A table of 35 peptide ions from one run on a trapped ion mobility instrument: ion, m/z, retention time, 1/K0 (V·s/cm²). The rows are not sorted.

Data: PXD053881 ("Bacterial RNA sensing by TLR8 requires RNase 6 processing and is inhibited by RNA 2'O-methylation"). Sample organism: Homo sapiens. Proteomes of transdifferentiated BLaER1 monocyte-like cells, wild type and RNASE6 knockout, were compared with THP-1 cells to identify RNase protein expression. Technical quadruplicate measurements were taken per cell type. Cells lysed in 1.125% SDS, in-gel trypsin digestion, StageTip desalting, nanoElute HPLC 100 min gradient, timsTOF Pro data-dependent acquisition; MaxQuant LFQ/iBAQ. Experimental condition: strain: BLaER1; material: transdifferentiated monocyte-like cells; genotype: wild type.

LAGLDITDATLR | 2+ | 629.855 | 67.7 min | 0.918
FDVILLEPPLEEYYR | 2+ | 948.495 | 89.2 min | 1.144
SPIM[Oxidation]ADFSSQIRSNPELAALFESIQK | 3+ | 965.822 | 94.6 min | 1.023
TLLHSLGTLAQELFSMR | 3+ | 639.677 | 94.0 min | 0.846
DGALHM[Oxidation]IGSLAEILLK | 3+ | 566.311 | 88.4 min | 0.837
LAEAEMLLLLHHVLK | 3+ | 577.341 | 74.9 min | 0.839
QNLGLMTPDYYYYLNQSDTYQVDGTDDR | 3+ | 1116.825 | 84.4 min | 1.011
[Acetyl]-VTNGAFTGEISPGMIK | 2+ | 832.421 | 72.9 min | 1.054
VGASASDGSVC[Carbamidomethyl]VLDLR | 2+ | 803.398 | 57.7 min | 1.021
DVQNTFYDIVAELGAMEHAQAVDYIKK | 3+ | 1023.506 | 93.6 min | 1.055
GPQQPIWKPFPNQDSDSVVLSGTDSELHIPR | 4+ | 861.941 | 76.1 min | 1.067
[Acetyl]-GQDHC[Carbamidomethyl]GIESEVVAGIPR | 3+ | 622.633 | 57.8 min | 0.887
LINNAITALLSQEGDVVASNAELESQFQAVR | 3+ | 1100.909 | 93.1 min | 1.130
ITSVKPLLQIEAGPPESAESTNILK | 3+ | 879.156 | 72.9 min | 0.988
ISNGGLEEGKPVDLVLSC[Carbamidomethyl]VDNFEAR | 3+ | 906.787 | 83.8 min | 0.995
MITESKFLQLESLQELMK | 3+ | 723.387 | 89.4 min | 0.973
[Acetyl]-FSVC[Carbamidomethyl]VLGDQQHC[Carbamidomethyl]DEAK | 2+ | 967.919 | 56.4 min | 1.194
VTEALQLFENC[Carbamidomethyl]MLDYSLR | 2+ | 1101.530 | 90.6 min | 1.220
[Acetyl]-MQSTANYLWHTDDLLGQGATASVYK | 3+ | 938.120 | 86.4 min | 1.136
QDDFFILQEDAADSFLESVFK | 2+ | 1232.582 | 95.3 min | 1.309
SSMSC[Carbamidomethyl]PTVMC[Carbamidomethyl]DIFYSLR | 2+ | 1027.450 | 87.1 min | 1.180
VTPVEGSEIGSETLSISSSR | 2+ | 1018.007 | 75.5 min | 1.225
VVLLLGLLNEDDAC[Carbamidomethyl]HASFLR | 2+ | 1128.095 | 88.0 min | 1.309
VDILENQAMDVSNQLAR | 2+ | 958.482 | 71.7 min | 1.136
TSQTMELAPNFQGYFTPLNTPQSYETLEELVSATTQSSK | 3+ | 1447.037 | 95.1 min | 1.250
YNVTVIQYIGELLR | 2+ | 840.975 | 94.2 min | 1.070
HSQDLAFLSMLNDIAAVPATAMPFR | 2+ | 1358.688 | 95.0 min | 1.378
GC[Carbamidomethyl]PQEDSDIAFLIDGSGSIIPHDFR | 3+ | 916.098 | 87.3 min | 0.974
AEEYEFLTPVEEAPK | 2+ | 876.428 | 68.2 min | 1.085
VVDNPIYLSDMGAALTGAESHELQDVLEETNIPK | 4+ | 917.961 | 91.5 min | 1.119
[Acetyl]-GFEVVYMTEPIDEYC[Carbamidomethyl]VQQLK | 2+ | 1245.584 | 88.1 min | 1.288
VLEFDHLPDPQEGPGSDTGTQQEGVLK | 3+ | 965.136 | 68.5 min | 0.990
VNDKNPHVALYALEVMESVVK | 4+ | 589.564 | 86.1 min | 0.860
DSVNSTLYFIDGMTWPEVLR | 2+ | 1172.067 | 94.0 min | 1.268
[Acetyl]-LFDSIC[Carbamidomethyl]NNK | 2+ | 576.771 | 58.8 min | 0.878